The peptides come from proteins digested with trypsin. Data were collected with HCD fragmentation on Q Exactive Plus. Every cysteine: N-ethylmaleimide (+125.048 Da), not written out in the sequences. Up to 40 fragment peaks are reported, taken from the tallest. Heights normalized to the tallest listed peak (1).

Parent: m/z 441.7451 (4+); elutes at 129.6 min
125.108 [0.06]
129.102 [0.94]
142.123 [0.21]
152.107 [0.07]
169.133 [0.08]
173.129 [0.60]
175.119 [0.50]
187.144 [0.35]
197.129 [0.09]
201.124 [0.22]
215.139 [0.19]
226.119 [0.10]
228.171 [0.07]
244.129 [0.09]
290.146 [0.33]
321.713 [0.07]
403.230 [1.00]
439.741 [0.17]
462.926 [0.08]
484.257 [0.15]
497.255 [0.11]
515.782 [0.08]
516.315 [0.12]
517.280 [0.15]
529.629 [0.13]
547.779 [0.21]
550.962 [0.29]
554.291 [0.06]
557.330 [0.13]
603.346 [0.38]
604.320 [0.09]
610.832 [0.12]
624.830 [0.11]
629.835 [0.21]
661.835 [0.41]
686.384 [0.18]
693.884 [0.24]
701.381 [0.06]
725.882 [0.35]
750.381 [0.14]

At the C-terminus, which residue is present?
Arginine, i.e. R.

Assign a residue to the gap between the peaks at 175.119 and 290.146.
A gap of 115.027 fits aspartate (D), residue mass 115.027.

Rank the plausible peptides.
LTVKDITDKM[Oxidation]SLLDR
Posterior probability: 99%

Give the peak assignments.
173.129 internal TV-CO | 175.119 y1 | 187.144 a2 | 197.129 b2-H2O | 201.124 internal TV | 215.139 b2 | 228.171 internal VK | 244.129 internal KD | 290.146 y2 | 403.230 y3 | 439.741 y7 2+ | 484.257 y12 3+ | 497.255 y8 2+ | 515.782 y9-CH4SO 2+ | 516.315 y4 | 517.280 y13 3+ | 547.779 y9 2+ | 550.962 y14 3+ | 557.330 b5 | 603.346 y5 | 604.320 y10 2+ | 624.830 b11 2+ | 629.835 y11-CH4SO 2+ | 661.835 y11 2+ | 686.384 y6-CH4SO | 693.884 y12-CH4SO 2+ | 725.882 y12 2+ | 750.381 y6

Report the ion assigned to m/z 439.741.
The ion y7 2+ accounts for m/z 439.741: the last 7 residues (KMSLLDR), charge 2+.

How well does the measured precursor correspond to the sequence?
Error in ppm: +0.8 (calculated m/z 441.7447).

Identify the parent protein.
Hypoxia up-regulated protein 1 (Grp170, O46067), residues 828 to 842 (shared; other genes: 1).

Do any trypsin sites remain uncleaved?
2 found, after K4 and K9.